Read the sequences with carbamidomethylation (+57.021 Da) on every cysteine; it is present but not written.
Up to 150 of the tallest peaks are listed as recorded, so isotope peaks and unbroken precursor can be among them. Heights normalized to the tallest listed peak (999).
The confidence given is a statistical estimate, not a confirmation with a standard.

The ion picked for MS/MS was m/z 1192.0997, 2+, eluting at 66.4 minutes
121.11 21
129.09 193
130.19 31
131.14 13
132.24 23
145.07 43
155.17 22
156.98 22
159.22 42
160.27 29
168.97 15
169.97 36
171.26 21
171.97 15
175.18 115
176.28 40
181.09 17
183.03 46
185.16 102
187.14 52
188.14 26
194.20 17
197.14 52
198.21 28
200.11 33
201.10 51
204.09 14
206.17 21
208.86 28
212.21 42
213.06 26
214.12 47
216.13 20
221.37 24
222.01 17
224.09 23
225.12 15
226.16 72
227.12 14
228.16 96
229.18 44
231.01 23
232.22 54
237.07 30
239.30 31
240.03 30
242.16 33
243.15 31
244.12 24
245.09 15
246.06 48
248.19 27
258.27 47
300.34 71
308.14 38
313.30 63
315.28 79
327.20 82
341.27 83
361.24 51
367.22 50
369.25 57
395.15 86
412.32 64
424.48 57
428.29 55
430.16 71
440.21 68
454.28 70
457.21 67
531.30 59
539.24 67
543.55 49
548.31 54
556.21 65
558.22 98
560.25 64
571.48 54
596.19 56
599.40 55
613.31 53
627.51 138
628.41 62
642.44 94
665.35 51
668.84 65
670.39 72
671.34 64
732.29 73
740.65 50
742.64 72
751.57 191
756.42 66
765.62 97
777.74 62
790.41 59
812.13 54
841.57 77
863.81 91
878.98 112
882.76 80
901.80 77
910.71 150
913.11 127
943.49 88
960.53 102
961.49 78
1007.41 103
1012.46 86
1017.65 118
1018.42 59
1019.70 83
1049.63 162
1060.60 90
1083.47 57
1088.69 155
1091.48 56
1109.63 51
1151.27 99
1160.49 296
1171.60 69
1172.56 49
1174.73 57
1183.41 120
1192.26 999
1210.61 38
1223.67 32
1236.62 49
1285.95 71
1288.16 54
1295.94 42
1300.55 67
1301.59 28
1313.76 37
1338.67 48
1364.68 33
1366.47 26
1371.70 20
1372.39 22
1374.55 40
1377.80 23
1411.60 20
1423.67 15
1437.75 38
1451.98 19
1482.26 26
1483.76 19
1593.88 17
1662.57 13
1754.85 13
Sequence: VLAGVTEIVHEM[Oxidation]AGGLTGGEEAAR [99%]
Modified residues: oxidation on M12
Calculated mass: 2382.1849 Da
Error: -0.0 ppm
Bonds covered: 11 of 23
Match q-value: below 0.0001
Protein: Arginine biosynthesis bifunctional protein ArgJ (argJ, A0QYT1)
Protein's organism: Mycolicibacterium smegmatis
Peak assignments:
751.57 y15++
1088.69 y12
1183.41 prec-H2O++
1017.65 y11
175.18 y1
960.53 y10
185.16 a2
765.62 b8-H2O
228.16 y2-H2O
642.44 a7
943.49 y10-NH3
341.27 b4
1019.70 b10
882.76 b9
961.49 y10 M+1
670.39 b7
300.34 y3-NH3
440.21 b5
412.32 a5
313.30 a4
790.41 y8
428.29 y4-H2O
246.06 y2
1295.94 b12
1364.68 y14
1483.76 y15-H2O
1593.88 b16
1423.67 b14

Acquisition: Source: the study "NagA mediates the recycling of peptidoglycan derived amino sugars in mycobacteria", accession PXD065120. The sample was taken from Mycolicibacterium smegmatis. Sample conditions: material: whole cells; medium: Middlebrook 7H9; time: mid-exponential phase (OD600 0.8); genotype: wild type. The proteins had been digested by trypsin. Instrument: Orbitrap Fusion. Fragment tolerance: 0.5 m/z.